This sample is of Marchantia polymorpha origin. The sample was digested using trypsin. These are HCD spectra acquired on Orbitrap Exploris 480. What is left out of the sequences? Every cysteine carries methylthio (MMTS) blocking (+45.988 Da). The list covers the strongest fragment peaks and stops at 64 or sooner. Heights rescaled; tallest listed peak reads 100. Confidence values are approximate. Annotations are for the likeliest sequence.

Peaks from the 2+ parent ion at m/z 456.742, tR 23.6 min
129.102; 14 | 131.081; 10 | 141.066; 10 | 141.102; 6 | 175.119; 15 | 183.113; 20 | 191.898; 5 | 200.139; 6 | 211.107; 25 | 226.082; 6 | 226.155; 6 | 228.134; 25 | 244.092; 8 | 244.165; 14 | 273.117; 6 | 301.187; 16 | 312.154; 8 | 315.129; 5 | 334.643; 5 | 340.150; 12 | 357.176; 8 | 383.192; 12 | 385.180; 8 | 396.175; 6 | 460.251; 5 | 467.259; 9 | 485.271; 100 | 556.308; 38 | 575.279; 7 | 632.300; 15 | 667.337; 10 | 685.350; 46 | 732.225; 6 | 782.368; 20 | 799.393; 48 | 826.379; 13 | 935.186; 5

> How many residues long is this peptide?
Its length is 9 residues.

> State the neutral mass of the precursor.
The m/z less the proton mass (1.00728), all multiplied by 2, is 911.469 Da.

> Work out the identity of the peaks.
244.165 [y2 +PK], 301.187 [y3 +G], 485.271 [y5 +PS], 556.308 [y6 +A], 685.350 [y7 +E], 799.393 [y8 +N], 228.134 [b2 +LN], 357.176 [b3 +E], 129.102 [y1-H2O], 226.155 [y2-H2O], 467.259 [y5-H2O], 667.337 [y7-H2O], 782.368 [y8-NH3], 211.107 [b2-NH3], 340.150 [b3-NH3], 200.139 [a2], 226.082 [internal NE-H2O], 244.092 [internal NE], 315.129 [internal NEA]

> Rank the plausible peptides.
LNEAPSGPK (99%)

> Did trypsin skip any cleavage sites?
No site was missed.

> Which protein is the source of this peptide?
Uncharacterized protein (AXG93_1670s1080, A0A176WE61), residues 47 to 55 (not unique: other genes encoding it, 1).

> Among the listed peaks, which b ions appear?
b2 and b3.